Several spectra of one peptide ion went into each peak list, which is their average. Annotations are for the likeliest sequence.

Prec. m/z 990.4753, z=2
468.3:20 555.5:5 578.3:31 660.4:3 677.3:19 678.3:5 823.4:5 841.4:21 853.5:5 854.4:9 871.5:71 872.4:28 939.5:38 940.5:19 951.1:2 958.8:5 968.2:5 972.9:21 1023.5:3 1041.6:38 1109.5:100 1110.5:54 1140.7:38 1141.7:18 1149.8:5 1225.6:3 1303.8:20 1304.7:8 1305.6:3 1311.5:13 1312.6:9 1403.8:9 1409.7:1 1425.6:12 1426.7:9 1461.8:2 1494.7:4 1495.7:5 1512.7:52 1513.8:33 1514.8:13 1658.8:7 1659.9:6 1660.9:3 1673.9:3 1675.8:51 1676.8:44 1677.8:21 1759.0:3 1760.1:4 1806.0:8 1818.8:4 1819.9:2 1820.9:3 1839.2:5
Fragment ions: 1109.5 is y10; 871.5 is b5; 1110.5 is y10 isotope; 1512.7 is y14; 939.5 is y8; 1140.7 is b8; 1041.6 is b7; 1513.8 is y14 isotope; 578.3 is y5; 872.4 is b5 isotope; 1303.8 is b9; 468.3 is b1; 940.5 is y8 isotope; 677.3 is y6; 1141.7 is b8 isotope; 1311.5 is y12; 1425.6 is y13; 1426.7 is y13 isotope; 854.4 is b5-NH3; 1312.6 is y12 isotope; 1304.7 is b9 isotope; 1806.0 is b14; 1658.8 is b13-H2O; 678.3 is y6 isotope; 853.5 is b5-H2O; 823.4 is y7-NH3; 1495.7 is y14-NH3; 1494.7 is y14-H2O; 660.4 is y6-NH3; 1023.5 is b7-H2O
Suggested sequence: (+304.21)-YSNSDAVVYVGC(+57.02)GER 99%
Modifications: an iTRAQ 8-plex tag on the N-terminus and carbamidomethylation on C12 | Formula: C77[13C]7H130N23[15N]O29S | Share of listed intensity explained: 74% | Stretches of unproven order: S4-D5, A6-V7, G11-E14

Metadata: Organism: Arabidopsis thaliana. Fragmentation was done with CID. The fragment scans are low resolution (about ±0.5 m/z).